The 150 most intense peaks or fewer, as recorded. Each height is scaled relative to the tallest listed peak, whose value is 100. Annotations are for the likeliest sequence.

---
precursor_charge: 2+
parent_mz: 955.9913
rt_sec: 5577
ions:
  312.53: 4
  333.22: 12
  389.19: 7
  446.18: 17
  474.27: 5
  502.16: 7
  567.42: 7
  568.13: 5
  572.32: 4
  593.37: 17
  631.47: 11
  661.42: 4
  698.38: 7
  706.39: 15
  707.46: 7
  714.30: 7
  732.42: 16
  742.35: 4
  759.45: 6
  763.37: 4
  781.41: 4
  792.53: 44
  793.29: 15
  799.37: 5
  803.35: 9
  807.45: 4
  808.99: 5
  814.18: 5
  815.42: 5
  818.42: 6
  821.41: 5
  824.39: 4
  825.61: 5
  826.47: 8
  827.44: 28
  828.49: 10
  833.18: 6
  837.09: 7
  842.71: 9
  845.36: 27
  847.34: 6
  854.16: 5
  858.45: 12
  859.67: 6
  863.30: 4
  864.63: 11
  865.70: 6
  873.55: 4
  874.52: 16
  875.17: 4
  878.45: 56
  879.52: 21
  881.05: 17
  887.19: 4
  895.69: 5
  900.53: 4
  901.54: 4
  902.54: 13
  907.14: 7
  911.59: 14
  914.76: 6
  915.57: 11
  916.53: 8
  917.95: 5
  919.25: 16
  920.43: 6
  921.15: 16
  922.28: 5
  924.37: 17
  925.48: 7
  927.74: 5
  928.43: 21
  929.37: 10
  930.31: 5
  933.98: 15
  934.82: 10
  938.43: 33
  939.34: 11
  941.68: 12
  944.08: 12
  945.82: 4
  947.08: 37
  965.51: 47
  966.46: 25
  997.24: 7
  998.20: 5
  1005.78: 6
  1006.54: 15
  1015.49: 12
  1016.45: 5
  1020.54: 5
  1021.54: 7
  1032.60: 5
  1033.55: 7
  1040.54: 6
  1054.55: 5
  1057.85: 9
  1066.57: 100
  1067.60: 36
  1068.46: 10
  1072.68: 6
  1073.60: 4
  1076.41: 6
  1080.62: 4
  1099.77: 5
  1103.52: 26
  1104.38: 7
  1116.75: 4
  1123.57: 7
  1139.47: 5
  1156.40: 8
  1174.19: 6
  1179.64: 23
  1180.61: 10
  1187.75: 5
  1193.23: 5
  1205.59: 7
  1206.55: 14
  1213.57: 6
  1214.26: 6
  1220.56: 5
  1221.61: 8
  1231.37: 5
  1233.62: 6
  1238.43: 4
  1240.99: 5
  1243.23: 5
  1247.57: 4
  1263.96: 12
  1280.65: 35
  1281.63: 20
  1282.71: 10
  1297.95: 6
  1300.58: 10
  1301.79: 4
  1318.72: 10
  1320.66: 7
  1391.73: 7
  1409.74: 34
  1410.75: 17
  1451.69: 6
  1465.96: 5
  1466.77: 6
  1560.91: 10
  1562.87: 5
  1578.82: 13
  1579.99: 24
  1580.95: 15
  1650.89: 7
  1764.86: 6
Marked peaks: 333.22 (y3) | 446.18 (y4) | 593.37 (y5) | 706.39 (y6) | 821.41 (y7) | 878.45 (y8) | 965.51 (y9) | 1066.57 (y10) | 1179.64 (y11) | 1280.65 (y12) | 1409.74 (y13) | 1579.99 (y15) | 1650.89 (y16) | 389.19 (b4) | 631.47 (b6) | 732.42 (b7) | 845.36 (b8) | 1033.55 (b10) | 1205.59 (b12) | 1318.72 (b13) | 1578.82 (b15) | 1764.86 (b17) | 803.35 (y7-H2O) | 1391.73 (y13-H2O) | 1562.87 (y15-NH3) | 714.30 (b7-H2O) | 827.44 (b8-H2O) | 928.43 (b9-H2O) | 1015.49 (b10-H2O) | 1300.58 (b13-H2O) | 1560.91 (b15-H2O) | 947.08 (precursor-H2O++) | 707.46 (y6 13C) | 828.49 (b8-H2O 13C) | 879.52 (y8 13C) | 929.37 (b9-H2O 13C) | 966.46 (y9 13C) | 1016.45 (b10-H2O 13C) | 1067.60 (y10 13C) | 1180.61 (y11 13C) | 1281.63 (y12 13C) | 1410.75 (y13 13C) | 1580.95 (y15 13C)
Likeliest peptide: M(+15.99)IAGLETITSGDLFIGEK
Estimated confidence: 0.99
Mods: oxidation on M1
Share of listed intensity explained: 49%
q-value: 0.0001
Organism: Escherichia coli
Precursor neutral mass: 1909.968 Da
Order not shown by the fragments: M1-I2, G16-E17

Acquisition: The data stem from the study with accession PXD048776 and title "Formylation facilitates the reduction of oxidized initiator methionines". Species: Escherichia coli. Recorded for this sample: method: C18 nanoLC, Orbitrap Fusion Lumos, positive mode, DDA CID. Digested with trypsin. Fragmentation by CID. Expect fragment mass errors of up to 0.5 m/z.